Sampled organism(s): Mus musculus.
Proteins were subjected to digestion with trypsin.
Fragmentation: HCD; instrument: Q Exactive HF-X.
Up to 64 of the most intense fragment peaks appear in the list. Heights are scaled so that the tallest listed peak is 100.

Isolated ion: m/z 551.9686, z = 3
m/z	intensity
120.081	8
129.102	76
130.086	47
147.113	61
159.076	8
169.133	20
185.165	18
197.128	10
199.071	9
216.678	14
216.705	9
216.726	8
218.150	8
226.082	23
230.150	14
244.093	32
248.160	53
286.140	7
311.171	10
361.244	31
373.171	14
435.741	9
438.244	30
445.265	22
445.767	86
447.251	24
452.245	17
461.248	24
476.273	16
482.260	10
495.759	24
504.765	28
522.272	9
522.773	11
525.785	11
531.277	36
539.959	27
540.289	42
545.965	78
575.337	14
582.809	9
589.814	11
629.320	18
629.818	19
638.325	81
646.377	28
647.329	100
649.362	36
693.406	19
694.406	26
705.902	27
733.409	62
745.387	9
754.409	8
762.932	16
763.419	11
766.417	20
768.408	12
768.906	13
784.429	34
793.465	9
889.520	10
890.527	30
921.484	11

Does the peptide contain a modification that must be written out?
No.

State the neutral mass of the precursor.
The neutral mass is 1652.884 Da, from (m/z − 1.00728) × 3.

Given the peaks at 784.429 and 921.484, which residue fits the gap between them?
Here the gap is 137.055, a match for histidine (H) with its residue mass of 137.059.

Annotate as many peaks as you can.
y1 +K = 147.113 | y2 +T = 248.160 | y3 +I = 361.244 | y4 +D = 476.273 | y5 +V = 575.337 | y6 +A = 646.377 | y7 +S = 733.409 | y8 2+ +H = 435.741 | y12 2+ = 649.362 | y13 2+ +I = 705.902 | y14 2+ +N = 762.932 | b2 +EN = 244.093 | b7 = 784.429 | b8 +H = 921.484 | b8 2+ = 461.248 | b9 2+ +S = 504.765 | b10 2+ +A = 540.289 | b11 2+ +V = 589.814 | b12 2+ +D = 647.329 | y1-H2O = 129.102 | y1-NH3 = 130.086 | y2-H2O = 230.150 | b2-H2O = 226.082 | b4-H2O = 452.245 | b7-H2O = 766.417 | b9-H2O 2+ = 495.759 | b10-H2O 2+ = 531.277 | b12-H2O 2+ = 638.325 | b14-H2O 2+ = 745.387 | p-H2O 3+ = 545.965 | int(AS) = 159.076 | int(AVD) = 286.140 | int(SAVD) = 373.171

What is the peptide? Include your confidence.
ENILRASHSAVDITK - 0.99

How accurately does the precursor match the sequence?
Calculation gives m/z 551.9688, hence an error of -0.4 ppm.

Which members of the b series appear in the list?
b2, b7, b8, b9, b10, b11 and b12.

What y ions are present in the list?
y1, y2, y3, y4, y5, y6, y7, y8, y12, y13 and y14.